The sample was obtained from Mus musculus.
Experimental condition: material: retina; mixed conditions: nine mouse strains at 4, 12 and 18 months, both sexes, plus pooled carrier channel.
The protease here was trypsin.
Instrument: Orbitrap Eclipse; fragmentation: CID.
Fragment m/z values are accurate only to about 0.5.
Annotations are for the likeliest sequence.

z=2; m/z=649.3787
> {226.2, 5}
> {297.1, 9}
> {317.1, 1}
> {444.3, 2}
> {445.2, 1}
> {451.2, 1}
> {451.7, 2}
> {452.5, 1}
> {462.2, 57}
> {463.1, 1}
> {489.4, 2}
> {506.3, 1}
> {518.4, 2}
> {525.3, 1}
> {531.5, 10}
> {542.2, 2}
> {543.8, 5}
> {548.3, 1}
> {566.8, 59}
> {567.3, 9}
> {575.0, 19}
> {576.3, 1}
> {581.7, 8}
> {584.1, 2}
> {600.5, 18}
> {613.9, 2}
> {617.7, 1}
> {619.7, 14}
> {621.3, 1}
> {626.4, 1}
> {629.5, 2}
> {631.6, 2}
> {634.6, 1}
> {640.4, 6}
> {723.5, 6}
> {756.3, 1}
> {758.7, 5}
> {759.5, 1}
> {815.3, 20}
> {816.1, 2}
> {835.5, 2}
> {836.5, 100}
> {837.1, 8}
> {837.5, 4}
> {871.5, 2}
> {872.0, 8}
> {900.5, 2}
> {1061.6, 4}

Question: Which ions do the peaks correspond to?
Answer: 462.2 -> y4, 723.5 -> b4, 836.5 -> b5, 1061.6 -> b7, 640.4 -> parent-H2O++, 463.1 -> y4 isotope

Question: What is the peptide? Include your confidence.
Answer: [TMTpro]-ALYALPQAF
Chance of being right: 0.98